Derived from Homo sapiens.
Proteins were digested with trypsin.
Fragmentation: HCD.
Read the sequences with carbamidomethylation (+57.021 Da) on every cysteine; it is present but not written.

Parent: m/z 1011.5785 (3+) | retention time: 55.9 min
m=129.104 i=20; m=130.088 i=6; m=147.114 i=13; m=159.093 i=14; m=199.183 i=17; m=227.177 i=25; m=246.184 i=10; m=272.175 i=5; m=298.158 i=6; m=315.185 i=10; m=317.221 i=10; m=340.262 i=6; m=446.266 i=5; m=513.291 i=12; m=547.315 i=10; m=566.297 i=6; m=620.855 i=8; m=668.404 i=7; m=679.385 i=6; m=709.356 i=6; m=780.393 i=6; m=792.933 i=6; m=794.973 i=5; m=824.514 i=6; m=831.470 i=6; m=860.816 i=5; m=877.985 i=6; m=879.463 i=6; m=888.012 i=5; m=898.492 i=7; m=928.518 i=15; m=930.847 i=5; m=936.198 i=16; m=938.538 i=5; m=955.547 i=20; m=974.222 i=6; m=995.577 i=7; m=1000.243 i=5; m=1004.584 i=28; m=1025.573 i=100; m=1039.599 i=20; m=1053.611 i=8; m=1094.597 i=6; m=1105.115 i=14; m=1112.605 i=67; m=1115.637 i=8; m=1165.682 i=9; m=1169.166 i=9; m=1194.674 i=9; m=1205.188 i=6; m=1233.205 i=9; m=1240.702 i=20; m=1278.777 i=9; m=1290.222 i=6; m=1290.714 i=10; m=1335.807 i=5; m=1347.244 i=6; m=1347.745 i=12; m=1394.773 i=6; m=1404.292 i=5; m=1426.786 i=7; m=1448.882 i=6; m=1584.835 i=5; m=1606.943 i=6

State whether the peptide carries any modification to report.
The answer is no.

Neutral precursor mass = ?
The value is 3031.714 Da, the product of (m/z − 1.00728) and 3.

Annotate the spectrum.
m/z 129.10: y1-H2O
m/z 130.09: y1-NH3
m/z 147.11: y1
m/z 159.09: Imm-W
m/z 199.18: a2
m/z 227.18: b2
m/z 246.18: y2
m/z 315.19: y6-NH3²⁺
m/z 317.22: y3
m/z 340.26: b3
m/z 446.27: y4
m/z 513.29: y10²⁺
m/z 547.32: y5
m/z 620.86: y12²⁺
m/z 668.40: b13²⁺
m/z 679.39: b7-NH3
m/z 792.93: y15²⁺
m/z 794.97: b16-H2O²⁺
m/z 824.51: b8
m/z 831.47: y8
m/z 877.99: y17²⁺
m/z 888.01: b17-H2O²⁺
m/z 898.49: y26³⁺
m/z 928.52: y9
m/z 955.55: b9
m/z 995.58: b19-H2O²⁺
m/z 1004.58: b19²⁺
m/z 1025.57: y10
m/z 1039.60: y20²⁺
m/z 1094.60: y11-H2O
m/z 1105.12: y21²⁺
m/z 1112.61: y11
m/z 1165.68: b11
m/z 1169.17: y22²⁺
m/z 1233.21: y24²⁺
m/z 1240.70: y12
m/z 1278.78: b12
m/z 1290.22: y25²⁺
m/z 1290.71: y25²⁺+i
m/z 1335.81: b13
m/z 1347.24: y26²⁺
m/z 1347.75: y26²⁺+i
m/z 1394.77: y27-H2O²⁺
m/z 1426.79: y13
m/z 1448.88: b14
m/z 1606.94: b16

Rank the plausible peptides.
LLLNNGAKMPILGLGTWKSPPGQVTEAVK - 0.99